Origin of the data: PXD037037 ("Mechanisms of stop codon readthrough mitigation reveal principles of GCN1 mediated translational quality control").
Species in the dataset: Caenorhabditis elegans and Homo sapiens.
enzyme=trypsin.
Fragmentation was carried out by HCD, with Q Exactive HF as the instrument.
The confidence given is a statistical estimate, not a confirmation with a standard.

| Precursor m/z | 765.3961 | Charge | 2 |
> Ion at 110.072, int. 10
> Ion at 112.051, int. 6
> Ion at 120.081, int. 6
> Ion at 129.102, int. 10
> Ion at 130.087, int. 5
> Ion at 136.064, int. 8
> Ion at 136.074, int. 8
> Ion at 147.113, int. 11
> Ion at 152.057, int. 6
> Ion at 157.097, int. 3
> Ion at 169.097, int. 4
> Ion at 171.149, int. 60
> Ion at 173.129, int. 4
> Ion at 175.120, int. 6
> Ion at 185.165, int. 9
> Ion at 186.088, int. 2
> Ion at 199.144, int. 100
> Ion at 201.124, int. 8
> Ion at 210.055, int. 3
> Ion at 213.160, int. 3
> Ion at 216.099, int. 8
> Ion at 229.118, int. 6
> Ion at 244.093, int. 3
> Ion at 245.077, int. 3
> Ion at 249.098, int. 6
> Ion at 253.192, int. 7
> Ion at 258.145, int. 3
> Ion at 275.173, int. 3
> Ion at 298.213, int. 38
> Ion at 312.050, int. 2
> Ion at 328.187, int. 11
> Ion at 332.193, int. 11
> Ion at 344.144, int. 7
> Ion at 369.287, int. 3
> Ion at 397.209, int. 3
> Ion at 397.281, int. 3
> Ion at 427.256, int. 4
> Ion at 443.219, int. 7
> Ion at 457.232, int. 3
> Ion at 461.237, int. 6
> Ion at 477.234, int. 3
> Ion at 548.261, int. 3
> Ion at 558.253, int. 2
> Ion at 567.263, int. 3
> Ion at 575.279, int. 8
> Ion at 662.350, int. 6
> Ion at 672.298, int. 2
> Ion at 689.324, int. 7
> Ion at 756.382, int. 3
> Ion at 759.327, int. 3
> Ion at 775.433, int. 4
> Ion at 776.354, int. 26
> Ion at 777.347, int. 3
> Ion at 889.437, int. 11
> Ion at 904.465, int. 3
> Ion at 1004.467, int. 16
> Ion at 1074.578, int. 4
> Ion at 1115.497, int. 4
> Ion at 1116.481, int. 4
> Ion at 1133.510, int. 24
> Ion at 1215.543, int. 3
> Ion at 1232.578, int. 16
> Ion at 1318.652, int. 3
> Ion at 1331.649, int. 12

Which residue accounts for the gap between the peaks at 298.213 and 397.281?
Measured gap 99.068 versus residue mass 99.068: a match to valine (V).

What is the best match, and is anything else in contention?
VVVVEDISNNEGQK, probability 99%

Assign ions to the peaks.
129.10 [y1-H2O], 130.09 [y1-NH3], 147.11 [y1], 171.15 [a2], 173.13 [int. IS-CO], 186.09 [int. GQ], 199.14 [b2], 201.12 [int. IS], 216.10 [int. NE-CO], 229.12 [int. VE], 244.09 [int. NE], 245.08 [int. ED], 258.15 [y2-NH3], 275.17 [y2], 298.21 [b3], 328.19 [int. VVE], 332.19 [y3], 344.14 [int. VED], 369.29 [a4], 397.28 [b4], 427.26 [int. VVVE], 457.23 [int. VEDI], 461.24 [y4], 558.25 [y5-NH3], 567.26 [y10^2+], 575.28 [y5], 672.30 [y6-NH3], 689.32 [y6], 759.33 [y7-NH3], 776.35 [y7], 889.44 [y8], 1004.47 [y9], 1115.50 [y10-H2O], 1116.48 [y10-NH3], 1133.51 [y10], 1215.54 [y11-NH3], 1232.58 [y11], 1331.65 [y12]

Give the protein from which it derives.
Uncharacterized protein C51G7.4 (C51G7.4, Q9N5W1, Caenorhabditis elegans), residues 156 to 169 (not unique: other genes encoding it, 2).

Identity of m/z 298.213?
What appears at m/z 298.213 is b3, namely the first 3 residues (VVV), charge 1+.